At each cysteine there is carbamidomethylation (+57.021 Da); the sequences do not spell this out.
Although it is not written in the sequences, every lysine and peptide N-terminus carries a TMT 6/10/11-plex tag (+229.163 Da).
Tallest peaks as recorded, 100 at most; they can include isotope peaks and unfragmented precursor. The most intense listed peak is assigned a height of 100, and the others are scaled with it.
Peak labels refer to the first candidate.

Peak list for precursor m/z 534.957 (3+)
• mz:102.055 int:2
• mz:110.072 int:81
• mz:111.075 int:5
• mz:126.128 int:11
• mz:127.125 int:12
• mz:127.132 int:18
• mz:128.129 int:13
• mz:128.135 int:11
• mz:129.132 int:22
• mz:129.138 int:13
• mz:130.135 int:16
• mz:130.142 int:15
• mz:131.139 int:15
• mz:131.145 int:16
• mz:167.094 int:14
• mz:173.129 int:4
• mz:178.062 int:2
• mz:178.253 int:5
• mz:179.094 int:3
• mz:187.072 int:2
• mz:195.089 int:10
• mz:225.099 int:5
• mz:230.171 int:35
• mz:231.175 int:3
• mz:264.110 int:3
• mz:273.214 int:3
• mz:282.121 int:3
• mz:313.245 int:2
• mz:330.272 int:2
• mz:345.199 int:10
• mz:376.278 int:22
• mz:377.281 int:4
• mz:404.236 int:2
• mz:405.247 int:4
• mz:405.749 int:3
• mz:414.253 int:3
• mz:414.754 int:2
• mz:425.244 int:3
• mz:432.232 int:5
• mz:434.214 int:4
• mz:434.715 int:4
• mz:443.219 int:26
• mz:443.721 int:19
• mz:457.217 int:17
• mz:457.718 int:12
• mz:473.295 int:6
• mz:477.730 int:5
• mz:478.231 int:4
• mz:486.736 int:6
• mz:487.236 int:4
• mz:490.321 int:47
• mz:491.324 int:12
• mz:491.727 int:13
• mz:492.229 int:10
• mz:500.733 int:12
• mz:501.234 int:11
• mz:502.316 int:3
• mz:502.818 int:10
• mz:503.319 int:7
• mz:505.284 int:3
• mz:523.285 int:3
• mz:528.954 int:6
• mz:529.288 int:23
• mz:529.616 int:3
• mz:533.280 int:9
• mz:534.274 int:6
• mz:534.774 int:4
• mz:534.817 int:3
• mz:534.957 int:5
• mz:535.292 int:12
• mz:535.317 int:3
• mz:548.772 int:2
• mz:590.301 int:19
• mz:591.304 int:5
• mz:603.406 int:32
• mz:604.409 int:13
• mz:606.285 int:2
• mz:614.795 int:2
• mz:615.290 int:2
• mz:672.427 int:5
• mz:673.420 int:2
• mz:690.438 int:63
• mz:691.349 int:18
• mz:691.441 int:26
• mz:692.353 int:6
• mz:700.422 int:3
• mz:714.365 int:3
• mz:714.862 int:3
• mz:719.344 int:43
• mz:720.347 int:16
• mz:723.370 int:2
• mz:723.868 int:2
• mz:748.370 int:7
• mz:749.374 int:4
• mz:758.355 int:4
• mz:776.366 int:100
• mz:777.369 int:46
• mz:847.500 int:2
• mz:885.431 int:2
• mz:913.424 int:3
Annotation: 376.278: y1, 490.321: y2, 603.406: y3, 690.438: y4, 414.253: y5(2+), 345.199: b1, 432.232: b2, 533.280: b3, 590.301: b4, 719.344: b5, 776.366: b6, 913.424: b7, 457.217: b7(2+), 500.733: b8(2+), 473.295: y2-NH3, 672.427: y4-H2O, 405.247: y5-H2O(2+), 758.355: b6-H2O, 491.727: b8-H2O(2+), 404.236: a2, 505.284: a3, 691.349: a5, 748.370: a6, 885.431: a7, 528.954: precursor-H2O(3+), 534.957: precursor(3+), 167.094: internal-GH-CO, 187.072: internal-GE, 195.089: internal-GH, 225.099: internal-HS, 264.110: internal-GHS-H2O, 282.121: internal-GHS, 102.055: immonium E, 110.072: immonium H, 230.171: whole tag, 126.128: reporter, 127.125: reporter, 127.132: reporter, 128.129: reporter, 128.135: reporter, 129.132: reporter, 129.138: reporter, 130.135: reporter, 130.142: reporter, 131.139: reporter, 131.145: reporter, 111.075: immonium H isotope, 231.175: whole tag isotope, 377.281: y1 isotope, 405.749: y5-H2O(2+) isotope, 414.754: y5(2+) isotope, 457.718: b7(2+) isotope, 491.324: y2 isotope, 492.229: b8-H2O(2+) isotope, 501.234: b8(2+) isotope, 591.304: b4 isotope, 604.409: y3 isotope, 691.441: y4 isotope, 692.353: a5 isotope, 720.347: b5 isotope, 749.374: a6 isotope, 777.369: b6 isotope
Sequence: DSTGEGHSLNK (confidence 99%)
Molecular formula: C61[13C]8H113N17[15N]2O24 | Cleavages seen: 10 of 10 | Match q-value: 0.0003 | From protein: LL-diaminopimelate aminotransferase (dapL, Q18T09) | Residues: 272-282 | Precursor neutral mass: 1601.849 Da | Peptide ends: one end was not made by the enzyme

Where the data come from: Source species: Desulfitobacterium hafniense DCB-2. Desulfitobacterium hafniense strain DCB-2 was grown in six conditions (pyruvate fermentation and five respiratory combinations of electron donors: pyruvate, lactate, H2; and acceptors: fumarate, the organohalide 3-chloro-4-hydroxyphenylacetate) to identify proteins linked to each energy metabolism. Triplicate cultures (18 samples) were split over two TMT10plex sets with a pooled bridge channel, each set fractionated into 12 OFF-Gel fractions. The peptides result from digestion with trypsin. Data were collected with HCD fragmentation on Orbitrap Fusion Lumos.